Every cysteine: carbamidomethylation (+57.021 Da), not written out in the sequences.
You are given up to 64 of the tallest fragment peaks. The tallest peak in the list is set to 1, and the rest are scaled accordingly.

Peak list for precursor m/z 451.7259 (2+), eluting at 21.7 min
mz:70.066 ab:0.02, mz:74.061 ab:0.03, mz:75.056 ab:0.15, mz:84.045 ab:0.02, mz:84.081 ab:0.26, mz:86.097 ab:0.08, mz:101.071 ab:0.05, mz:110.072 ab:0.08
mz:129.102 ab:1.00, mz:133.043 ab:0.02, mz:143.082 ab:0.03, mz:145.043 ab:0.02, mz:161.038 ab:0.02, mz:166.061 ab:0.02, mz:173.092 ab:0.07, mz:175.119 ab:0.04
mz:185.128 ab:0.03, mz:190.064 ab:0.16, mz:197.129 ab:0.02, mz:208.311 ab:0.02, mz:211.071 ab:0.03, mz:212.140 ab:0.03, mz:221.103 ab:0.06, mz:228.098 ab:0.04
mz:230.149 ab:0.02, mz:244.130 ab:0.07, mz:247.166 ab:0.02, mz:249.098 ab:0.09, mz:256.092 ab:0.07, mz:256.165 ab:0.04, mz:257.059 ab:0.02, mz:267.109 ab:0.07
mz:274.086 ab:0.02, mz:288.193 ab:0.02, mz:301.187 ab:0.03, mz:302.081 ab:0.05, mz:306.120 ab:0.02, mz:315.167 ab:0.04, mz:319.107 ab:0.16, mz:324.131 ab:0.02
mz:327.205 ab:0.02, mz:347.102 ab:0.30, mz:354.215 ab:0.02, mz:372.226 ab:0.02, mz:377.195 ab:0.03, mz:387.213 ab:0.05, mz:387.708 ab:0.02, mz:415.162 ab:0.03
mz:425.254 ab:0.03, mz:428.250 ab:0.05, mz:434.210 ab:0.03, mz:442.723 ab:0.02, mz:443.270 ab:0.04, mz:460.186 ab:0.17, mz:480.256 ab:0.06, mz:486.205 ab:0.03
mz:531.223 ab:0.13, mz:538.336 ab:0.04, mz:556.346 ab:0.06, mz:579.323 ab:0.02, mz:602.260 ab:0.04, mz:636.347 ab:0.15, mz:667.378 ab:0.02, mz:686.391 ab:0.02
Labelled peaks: 175.12 -> y1, 480.26 -> y4, 579.32 -> y5, 636.35 -> y6, 267.11 -> b2, 324.13 -> b3, 249.10 -> b2-H2O, 306.12 -> b3-H2O, 442.72 -> precursor-H2O²⁺, 84.05 -> immonium E-H2O, 110.07 -> immonium H
ID: EHGVAYAR
Probability: 90%
Modified residues: none | Elemental formula: C39H59N13O12 | Calculated monoisotopic mass: 901.4406 Da | Error: -3.7 ppm | Cleavages seen: 4 of 7 | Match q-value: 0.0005 | Protein match: Pyruvate dehydrogenase (Acetyl-transferring) E1 component, alpha subunit (RAM_47265, A0A9R0P7S7) | Location: 127-134 | Species: Amycolatopsis mediterranei | Measured neutral mass: 901.437 Da

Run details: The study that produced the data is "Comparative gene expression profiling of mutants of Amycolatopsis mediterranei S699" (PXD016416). Organism: Amycolatopsis mediterranei S699. Enzymatic digestion was performed using trypsin. The spectra were recorded on Q Exactive.